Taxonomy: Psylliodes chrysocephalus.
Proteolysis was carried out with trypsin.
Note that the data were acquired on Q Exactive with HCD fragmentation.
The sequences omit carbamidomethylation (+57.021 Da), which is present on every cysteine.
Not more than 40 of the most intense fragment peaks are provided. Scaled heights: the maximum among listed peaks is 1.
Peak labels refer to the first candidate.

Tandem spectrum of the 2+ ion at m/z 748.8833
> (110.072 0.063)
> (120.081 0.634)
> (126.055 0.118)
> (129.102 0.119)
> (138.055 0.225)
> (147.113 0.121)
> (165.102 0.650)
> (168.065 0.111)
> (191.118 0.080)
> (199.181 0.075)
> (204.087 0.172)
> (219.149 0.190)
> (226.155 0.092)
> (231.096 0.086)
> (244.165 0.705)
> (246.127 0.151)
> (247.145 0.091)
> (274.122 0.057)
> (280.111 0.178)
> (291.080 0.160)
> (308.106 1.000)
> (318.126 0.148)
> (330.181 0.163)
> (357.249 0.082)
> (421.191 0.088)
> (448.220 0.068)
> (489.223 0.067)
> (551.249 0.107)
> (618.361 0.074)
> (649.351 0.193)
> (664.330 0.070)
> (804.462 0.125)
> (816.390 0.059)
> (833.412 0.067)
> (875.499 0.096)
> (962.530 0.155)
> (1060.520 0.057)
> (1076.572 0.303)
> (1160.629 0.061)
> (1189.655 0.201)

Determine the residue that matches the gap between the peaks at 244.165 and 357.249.
Gap of 113.084 observed, consistent with residue mass 113.084 for leucine or isoleucine (L/I).

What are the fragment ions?
120.081 imm(F)
129.102 y(1)-H2O+
147.113 y(1)+
226.155 y(2)-H2O+
244.165 y(2)+
246.127 CI-CO internal
274.122 CI internal
280.111 a(2)+
308.106 b(2)+
357.249 y(3)+
421.191 b(3)+
448.220 SVNF internal
618.361 y(5)+
804.462 y(7)+
875.499 y(8)+
962.530 y(9)+
1076.572 y(10)+
1189.655 y(11)+

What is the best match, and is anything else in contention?
FCINSASVNFIPK
Assignment confidence: very strong, 99%

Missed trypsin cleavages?
Zero.

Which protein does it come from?
Peptide-methionine (R)-S-oxide reductase (PSYICH_LOCUS863, A0A9P0CBJ6), residues 125 to 137.

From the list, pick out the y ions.
y1, y2, y3, y5, y7, y8, y9, y10 and y11.

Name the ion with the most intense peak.
The ion b(2)+ gives the peak at m/z 308.106; it corresponds to the first 2 residues (FC), charge 1+.